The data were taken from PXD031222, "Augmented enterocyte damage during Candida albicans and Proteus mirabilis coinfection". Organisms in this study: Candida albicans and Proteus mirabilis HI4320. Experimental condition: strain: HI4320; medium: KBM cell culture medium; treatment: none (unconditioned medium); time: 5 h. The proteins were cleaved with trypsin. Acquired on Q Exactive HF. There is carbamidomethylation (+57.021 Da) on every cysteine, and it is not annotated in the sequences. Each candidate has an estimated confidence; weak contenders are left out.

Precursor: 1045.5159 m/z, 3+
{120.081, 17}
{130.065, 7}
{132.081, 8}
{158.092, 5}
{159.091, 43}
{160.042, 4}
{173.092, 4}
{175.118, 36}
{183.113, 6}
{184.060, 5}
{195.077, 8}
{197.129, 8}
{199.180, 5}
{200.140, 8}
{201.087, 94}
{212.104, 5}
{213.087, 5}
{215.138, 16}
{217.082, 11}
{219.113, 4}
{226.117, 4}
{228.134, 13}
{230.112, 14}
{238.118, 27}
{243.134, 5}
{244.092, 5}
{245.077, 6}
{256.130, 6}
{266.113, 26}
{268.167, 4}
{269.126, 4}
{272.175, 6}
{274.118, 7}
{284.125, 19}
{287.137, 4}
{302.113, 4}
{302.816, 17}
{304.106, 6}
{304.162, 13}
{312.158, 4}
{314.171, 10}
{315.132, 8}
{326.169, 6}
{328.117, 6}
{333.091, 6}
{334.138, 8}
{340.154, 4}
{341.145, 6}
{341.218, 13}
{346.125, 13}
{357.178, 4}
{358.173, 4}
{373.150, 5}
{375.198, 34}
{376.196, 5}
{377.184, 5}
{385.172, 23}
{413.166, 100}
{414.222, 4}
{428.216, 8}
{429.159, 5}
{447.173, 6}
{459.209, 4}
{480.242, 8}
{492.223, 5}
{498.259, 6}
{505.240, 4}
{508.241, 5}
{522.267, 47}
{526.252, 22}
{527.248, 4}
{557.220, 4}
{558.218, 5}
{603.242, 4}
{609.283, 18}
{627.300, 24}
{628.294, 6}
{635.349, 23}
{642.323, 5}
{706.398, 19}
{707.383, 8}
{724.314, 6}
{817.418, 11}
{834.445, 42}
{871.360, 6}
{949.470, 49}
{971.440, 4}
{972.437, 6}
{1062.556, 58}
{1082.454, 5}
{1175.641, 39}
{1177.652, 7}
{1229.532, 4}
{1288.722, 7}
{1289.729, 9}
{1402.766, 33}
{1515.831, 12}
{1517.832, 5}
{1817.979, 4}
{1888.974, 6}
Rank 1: (pyro)-QTAELTDETQFADWINLLLDQALFAER
Assignment confidence: firm, 99%
Modified residues: cyclisation to pyroglutamate on the N-terminus; Monoisotopic mass: 3133.5244 Da; Error: +0.5 ppm; Explained intensity: 79%; Bonds covered: 17 of 26; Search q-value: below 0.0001; Species: Proteus mirabilis; Measured neutral mass: 3133.526 Da
Annotation:
120.081 → immonium F
158.092 → y1-NH3
159.091 → immonium W
173.092 → int. TA
175.118 → y1
195.077 → b2-H2O
197.129 → int. LT-H2O
200.140 → int. IN-CO
201.087 → int. AE
212.104 → int. TQ-H2O
213.087 → b2
215.138 → int. LT
217.082 → int. TD
219.113 → int. FA
228.134 → int. IN
230.112 → int. TQ
243.134 → int. EL
244.092 → int. DQ
245.077 → int. DE
256.130 → a3
266.113 → b3-H2O
274.118 → int. DW-CO
284.125 → b3
287.137 → y2-NH3
302.113 → int. DW
304.162 → y2
314.171 → int. AEL
315.132 → int. DQA
334.138 → int. FAD
341.218 → int. INL
346.125 → int. TDE
357.178 → int. LDQ
358.173 → y3-NH3
373.150 → int. ADW
375.198 → y3
377.184 → int. TQF
385.172 → a4
413.166 → b4
428.216 → int. LDQA
447.173 → int. TDET
459.209 → int. ELTD
505.240 → y4-NH3
508.241 → b5-H2O
522.267 → y4
526.252 → b5
609.283 → b6-H2O
627.300 → b6
635.349 → y5
724.314 → b7-H2O
817.418 → y7-NH3
834.445 → y7
871.360 → b8
949.470 → y8
1062.556 → y9
1082.454 → b10-H2O
1175.641 → y10
1229.532 → b11-H2O
1288.722 → y11
1289.729 → y11 iso1
1402.766 → y12